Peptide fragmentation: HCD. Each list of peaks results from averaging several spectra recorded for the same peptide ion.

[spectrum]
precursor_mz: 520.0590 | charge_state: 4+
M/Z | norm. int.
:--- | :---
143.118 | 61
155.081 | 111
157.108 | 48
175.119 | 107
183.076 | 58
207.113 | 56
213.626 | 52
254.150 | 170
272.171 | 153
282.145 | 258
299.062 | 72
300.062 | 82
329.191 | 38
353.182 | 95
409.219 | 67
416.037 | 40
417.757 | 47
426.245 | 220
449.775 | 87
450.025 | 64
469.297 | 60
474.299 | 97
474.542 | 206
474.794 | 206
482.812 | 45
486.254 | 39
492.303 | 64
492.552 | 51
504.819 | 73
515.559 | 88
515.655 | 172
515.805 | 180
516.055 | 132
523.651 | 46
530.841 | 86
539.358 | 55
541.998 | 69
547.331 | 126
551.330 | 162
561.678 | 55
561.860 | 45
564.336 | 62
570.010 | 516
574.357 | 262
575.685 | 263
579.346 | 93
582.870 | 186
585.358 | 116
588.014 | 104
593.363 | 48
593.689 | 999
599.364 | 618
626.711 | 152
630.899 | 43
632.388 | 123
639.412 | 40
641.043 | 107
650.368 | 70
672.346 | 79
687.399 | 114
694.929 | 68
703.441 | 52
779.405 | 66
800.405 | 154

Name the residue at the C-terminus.
It is arginine (R).

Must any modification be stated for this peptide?
Yes. Modification(s): cyclisation to pyroglutamate on Q1.

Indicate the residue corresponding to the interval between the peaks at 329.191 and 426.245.
A gap of 97.054 fits proline (P), residue mass 97.053.

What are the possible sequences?
Q[Gln->pyro-Glu]AVAYRQISLLLRRPPGR
Confidence in the match: high, 99%
Not ruled out: none

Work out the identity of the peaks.
155.081 -> a2, 157.108 -> y1-H2O, 175.119 -> y1, 183.076 -> b2, 213.626 -> y4 2+, 254.150 -> a3, 282.145 -> b3, 329.191 -> y3, 353.182 -> b4, 409.219 -> y4-NH3, 417.757 -> y7-NH3 2+, 426.245 -> y4, 449.775 -> y15 4+, 450.025 -> y15 4+ M+1, 469.297 -> y12 3+, 474.299 -> y8-NH3 2+, 474.542 -> y16 4+, 474.794 -> y16 4+ M+1, 482.812 -> y8 2+, 492.303 -> y17 4+, 492.552 -> y17 4+ M+1, 515.559 -> precursor-H2O 4+, 515.805 -> precursor-NH3 4+, 516.055 -> precursor-NH3 4+ M+1, 530.841 -> y9-NH3 2+, 539.358 -> y9 2+, 551.330 -> b14 3+, 574.357 -> y10-NH3 2+, 575.685 -> y14 3+, 582.870 -> y10 2+, 599.364 -> y15 3+, 630.899 -> y11-NH3 2+, 632.388 -> y16 3+, 639.412 -> y11 2+, 672.346 -> b6, 694.929 -> y12-NH3 2+, 703.441 -> y12 2+, 800.405 -> b7